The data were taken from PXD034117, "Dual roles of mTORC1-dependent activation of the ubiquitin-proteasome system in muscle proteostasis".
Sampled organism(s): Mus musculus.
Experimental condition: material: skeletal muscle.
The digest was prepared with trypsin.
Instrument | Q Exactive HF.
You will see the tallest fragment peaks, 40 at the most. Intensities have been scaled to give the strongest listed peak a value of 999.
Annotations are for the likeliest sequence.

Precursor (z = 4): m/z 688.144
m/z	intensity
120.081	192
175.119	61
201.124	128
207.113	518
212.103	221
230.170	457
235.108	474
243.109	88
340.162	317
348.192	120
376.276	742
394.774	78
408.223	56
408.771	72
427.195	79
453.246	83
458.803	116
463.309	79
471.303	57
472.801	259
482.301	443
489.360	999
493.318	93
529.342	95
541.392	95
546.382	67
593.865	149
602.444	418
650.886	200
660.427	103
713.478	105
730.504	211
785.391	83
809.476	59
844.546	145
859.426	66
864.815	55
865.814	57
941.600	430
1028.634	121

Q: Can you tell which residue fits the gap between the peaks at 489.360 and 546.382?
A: Subtraction gives 57.022, which matches the residue mass of glycine (G) (57.021).

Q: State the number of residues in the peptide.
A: Residue count: 18.

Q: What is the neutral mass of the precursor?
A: Subtract 1.00728 from the m/z and multiply the result by 4: 2748.547 Da.

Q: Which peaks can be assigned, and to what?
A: 376.276 = y1; 489.360 = y2; 546.382 = y3; 660.427 = y4; 482.301 = y6++; 408.771 = b4++; 472.801 = b5++; 529.342 = b6++; 593.865 = b7++; 650.886 = b8++; 120.081 = immonium F; 230.170 = whole tag

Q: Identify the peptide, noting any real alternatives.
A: (tmt)-K(tmt)AGTQIENIEEDFRNGLK(tmt) (99%)

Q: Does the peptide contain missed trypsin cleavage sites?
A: The sequence shows 2: after K1 and R14.